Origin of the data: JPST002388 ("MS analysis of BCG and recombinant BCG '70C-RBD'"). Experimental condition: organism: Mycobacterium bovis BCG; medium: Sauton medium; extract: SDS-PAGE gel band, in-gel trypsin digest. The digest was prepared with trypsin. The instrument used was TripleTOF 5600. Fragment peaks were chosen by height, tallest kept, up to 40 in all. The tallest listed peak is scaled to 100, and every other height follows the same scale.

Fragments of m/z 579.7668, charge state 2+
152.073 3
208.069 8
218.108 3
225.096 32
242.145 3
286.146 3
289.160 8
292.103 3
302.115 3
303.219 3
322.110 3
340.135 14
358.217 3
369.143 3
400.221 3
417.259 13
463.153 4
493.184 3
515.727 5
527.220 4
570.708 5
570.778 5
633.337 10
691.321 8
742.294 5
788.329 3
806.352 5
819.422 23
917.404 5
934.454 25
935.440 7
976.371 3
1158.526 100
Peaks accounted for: 225.096: b2+, 302.115: internal-DW, 303.219: y2+, 322.110: b3-H2O+, 340.135: b3+, 417.259: y3+, 570.778: precursor-H2O++, 633.337: y5+, 742.294: b6+, 819.422: y6+, 917.404: y7-NH3+, 934.454: y7+
Assignment: SHDWTDNRK, confident, 99%
Modified residues: none
Formula: C48H71N17O17
Calculated monoisotopic mass: 1157.5214 Da
Precursor neutral mass: 1157.519 Da